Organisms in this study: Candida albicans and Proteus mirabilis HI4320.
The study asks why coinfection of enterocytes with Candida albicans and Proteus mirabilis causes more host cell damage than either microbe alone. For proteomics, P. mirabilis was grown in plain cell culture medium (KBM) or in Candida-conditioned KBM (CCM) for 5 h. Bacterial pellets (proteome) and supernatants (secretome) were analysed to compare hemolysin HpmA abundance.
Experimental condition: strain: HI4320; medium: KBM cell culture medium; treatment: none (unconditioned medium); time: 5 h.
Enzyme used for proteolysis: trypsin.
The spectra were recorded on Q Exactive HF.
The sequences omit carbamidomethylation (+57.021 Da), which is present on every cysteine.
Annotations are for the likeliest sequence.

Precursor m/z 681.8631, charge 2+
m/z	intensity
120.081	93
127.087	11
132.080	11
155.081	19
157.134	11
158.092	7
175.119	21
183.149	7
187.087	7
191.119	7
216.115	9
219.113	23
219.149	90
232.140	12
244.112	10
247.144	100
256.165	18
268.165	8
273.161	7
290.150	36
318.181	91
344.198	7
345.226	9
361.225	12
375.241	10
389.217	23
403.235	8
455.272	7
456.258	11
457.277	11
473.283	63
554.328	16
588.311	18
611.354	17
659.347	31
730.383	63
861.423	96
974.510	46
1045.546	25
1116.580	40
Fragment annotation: 175.119 y1; 232.140 y2; 345.226 y3; 473.283 y4; 588.311 y5; 659.347 y6; 730.383 y7; 861.423 y8; 974.510 y9; 1045.546 y10; 1116.580 y11; 247.144 b2; 318.181 b3; 389.217 b4; 158.092 y1-NH3; 455.272 y4-H2O; 456.258 y4-NH3; 219.149 a2; 361.225 a4; 191.119 FA-CO internal; 219.113 FA internal; 256.165 AAI internal; 290.150 FAA internal; 403.235 FAAI internal; 120.081 immonium F
Possible identities: {"VFAAIMAADQLGR": "99%"}
Modifications: none
Calculated monoisotopic mass: 1361.7126 Da
Error: -0.7 ppm
Intensity explained: 86%
Species: Proteus mirabilis
Likely interfering peptide: GPILCLVGPPGVGK/2 at m/z 682.39, with 155.081 b2; 268.165 b3; 457.277 y5; 554.328 y6; 611.354 y7